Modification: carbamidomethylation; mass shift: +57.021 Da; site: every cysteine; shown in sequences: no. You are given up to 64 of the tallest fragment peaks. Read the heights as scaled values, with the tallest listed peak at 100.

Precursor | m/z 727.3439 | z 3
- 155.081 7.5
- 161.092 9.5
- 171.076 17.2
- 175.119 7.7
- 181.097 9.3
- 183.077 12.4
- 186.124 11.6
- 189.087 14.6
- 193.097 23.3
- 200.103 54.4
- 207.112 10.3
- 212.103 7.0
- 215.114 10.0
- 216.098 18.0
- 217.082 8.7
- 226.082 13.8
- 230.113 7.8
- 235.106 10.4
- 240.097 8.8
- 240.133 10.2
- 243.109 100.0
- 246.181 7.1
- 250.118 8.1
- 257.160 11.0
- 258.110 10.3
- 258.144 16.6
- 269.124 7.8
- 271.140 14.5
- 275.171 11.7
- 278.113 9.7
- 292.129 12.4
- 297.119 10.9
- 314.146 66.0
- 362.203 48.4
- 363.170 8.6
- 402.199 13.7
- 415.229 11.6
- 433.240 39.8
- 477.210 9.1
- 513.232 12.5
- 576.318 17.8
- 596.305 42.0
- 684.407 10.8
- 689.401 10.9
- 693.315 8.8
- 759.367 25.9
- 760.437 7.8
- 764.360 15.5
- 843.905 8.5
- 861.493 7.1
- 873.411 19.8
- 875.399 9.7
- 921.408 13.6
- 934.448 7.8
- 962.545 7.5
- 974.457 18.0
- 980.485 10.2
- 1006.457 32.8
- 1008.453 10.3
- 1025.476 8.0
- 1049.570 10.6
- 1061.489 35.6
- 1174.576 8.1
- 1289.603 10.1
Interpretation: [Carbamyl]-AQAYQTGKDISTNYYASQK
Match confidence: 0.99
Not ruled out: none
PTMs: carbamylation on the N-terminus
Elemental formula: C94H142N26O34
Monoisotopic mass: 2179.0182 Da
Error: -3.8 ppm
From protein: Endoplasmin (HSP90B1, P14625)
Protein's organism: Homo sapiens
Fragment matches:
- 155.081 7.5 = ?
- 161.092 9.5 = internal-ST-CO
- 171.076 17.2 = internal-ST-H2O
- 175.119 7.7 = ?
- 181.097 9.3 = ?
- 183.077 12.4 = ?
- 186.124 11.6 = internal-GK
- 189.087 14.6 = internal-ST
- 193.097 23.3 = ?
- 200.103 54.4 = internal-QA
- 207.112 10.3 = internal-AY-CO
- 212.103 7.0 = internal-QT-H2O
- 215.114 10.0 = a2
- 216.098 18.0 = internal-TN
- 217.082 8.7 = ?
- 226.082 13.8 = b2-NH3
- 230.113 7.8 = internal-QT
- 235.106 10.4 = internal-AY
- 240.097 8.8 = ?
- 240.133 10.2 = ?
- 243.109 100.0 = b2
- 246.181 7.1 = ?
- 250.118 8.1 = internal-NY-CO
- 257.160 11.0 = y2-H2O
- 258.110 10.3 = ?
- 258.144 16.6 = y2-NH3
- 269.124 7.8 = ?
- 271.140 14.5 = ?
- 275.171 11.7 = y2
- 278.113 9.7 = internal-NY
- 292.129 12.4 = internal-YQ
- 297.119 10.9 = b3-NH3
- 314.146 66.0 = b3
- 362.203 48.4 = y3
- 363.170 8.6 = ?
- 402.199 13.7 = internal-TGKD
- 415.229 11.6 = y4-H2O
- 433.240 39.8 = y4
- 477.210 9.1 = b4
- 513.232 12.5 = ?
- 576.318 17.8 = ?
- 596.305 42.0 = y5
- 684.407 10.8 = ?
- 689.401 10.9 = ?
- 693.315 8.8 = ?
- 759.367 25.9 = y6
- 760.437 7.8 = ?
- 764.360 15.5 = ?
- 843.905 8.5 = y15-NH3(2+)
- 861.493 7.1 = ?
- 873.411 19.8 = y7
- 875.399 9.7 = ?
- 921.408 13.6 = ?
- 934.448 7.8 = ?
- 962.545 7.5 = ?
- 974.457 18.0 = y8
- 980.485 10.2 = ?
- 1006.457 32.8 = b9
- 1008.453 10.3 = b18-H2O(2+)
- 1025.476 8.0 = ?
- 1049.570 10.6 = ?
- 1061.489 35.6 = y9
- 1174.576 8.1 = y10
- 1289.603 10.1 = y11

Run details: The sample is from Homo sapiens. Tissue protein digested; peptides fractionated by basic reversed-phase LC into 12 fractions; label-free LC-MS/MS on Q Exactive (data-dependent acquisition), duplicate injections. Recorded for this sample: material: lung tissue; clinical group: lung squamous cell carcinoma tumor; method: label-free LC-MS/MS, Q Exactive, basic reversed-phase fractionation; fraction: bRPLC fraction 01. Protease for the digest: trypsin. How were the ions fragmented? By HCD.